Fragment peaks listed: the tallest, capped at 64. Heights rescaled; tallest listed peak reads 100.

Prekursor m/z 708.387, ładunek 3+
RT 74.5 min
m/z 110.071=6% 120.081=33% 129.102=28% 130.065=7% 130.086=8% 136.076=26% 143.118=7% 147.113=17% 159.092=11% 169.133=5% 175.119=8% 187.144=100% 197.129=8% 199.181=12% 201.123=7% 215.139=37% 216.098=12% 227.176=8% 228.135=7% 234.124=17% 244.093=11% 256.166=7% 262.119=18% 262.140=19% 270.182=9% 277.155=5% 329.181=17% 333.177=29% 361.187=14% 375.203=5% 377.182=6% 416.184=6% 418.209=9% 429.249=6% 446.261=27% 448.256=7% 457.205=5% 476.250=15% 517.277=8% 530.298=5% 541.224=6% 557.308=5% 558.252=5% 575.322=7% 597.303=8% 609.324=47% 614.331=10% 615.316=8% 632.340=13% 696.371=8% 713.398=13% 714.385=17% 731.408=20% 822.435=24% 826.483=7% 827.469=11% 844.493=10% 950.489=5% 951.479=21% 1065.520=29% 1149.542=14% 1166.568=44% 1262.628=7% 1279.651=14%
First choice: TLNFVGVIITNENVYLADK
Confidence in the match: near certain, 99%
PTMs: none; Elemental formula: C97H155N23O30; Bond coverage: 16 of 18; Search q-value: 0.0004; Neutral mass: 2122.139 Da
Fragment annotation:
imm F: 120.081
y1-H2O: 129.102
y1-NH3: 130.086
imm Y: 136.076
y1: 147.113
a2: 187.144
b2-H2O: 197.129
int(II-CO): 199.181
b2: 215.139
int(TN): 216.098
int(II): 227.176
int(LN): 228.135
int(NF-CO): 234.124
int(NE): 244.093
int(VGV): 256.166
int(NF): 262.119
y2: 262.140
int(GVI): 270.182
int(YL): 277.155
b3: 329.181
y3: 333.177
int(NFV): 361.187
int(LNF): 375.203
int(NVY): 377.182
int(NFVG): 418.209
y4: 446.261
a4: 448.256
int(NENV): 457.205
b4: 476.250
b5-H2O: 557.308
b5: 575.322
y5: 609.324
b6-H2O: 614.331
b6-NH3: 615.316
b6: 632.340
b7-H2O: 713.398
b7-NH3: 714.385
b7: 731.408
y7: 822.435
b8-H2O: 826.483
b8-NH3: 827.469
b8: 844.493
y8: 951.479
y9: 1065.520
y10-NH3: 1149.542
y10: 1166.568
y11-NH3: 1262.628
y11: 1279.651

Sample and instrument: Proteolytic enzyme: trypsin. MS2 spectra: HCD, acquired on Orbitrap Exploris 480.